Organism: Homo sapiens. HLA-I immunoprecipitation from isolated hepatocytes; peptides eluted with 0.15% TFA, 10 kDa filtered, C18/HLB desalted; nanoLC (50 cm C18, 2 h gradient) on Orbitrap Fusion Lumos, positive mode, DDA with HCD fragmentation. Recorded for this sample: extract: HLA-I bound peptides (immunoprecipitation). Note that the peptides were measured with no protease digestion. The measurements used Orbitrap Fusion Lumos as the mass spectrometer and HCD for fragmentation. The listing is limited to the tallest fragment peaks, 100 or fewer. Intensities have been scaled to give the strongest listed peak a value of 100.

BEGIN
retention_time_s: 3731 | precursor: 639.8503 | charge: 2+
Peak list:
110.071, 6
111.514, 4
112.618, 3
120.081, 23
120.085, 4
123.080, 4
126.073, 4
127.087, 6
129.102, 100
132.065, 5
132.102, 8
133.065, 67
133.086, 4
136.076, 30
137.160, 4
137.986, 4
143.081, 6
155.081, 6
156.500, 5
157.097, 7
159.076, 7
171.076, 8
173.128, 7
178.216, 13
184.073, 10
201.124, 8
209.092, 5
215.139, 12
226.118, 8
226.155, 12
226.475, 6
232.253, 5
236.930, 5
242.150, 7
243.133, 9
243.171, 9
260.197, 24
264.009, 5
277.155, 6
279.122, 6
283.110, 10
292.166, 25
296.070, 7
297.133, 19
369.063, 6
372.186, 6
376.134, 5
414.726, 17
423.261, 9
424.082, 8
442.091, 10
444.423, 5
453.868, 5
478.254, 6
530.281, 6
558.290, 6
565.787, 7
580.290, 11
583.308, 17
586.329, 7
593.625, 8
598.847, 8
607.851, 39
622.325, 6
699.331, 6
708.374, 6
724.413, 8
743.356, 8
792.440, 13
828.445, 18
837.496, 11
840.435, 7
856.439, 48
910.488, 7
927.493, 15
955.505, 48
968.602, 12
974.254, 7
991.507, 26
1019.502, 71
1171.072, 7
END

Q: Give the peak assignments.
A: {"132.102": "y1 +L", "260.197": "y2 +K", "423.261": "y3 +Y", "968.602": "y7", "580.290": "b4", "743.356": "b5 +Y", "856.439": "b6 +L", "1019.502": "b7 +Y", "243.171": "y2-NH3", "792.440": "b6-CH4SO", "955.505": "b7-CH4SO", "565.787": "b8-NH3(2+)", "283.110": "a2", "828.445": "a6", "991.507": "a7", "607.851": "prec-CH4SO(2+)", "136.076": "Y immonium"}

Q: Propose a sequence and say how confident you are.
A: M(+15.99)YIRYLYKL, 99%

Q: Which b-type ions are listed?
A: b4, b5, b6 and b7.

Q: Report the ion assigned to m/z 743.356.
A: The ion observed at m/z 743.356 is b5. It represents the first 5 residues (MYIRY), charge 1+.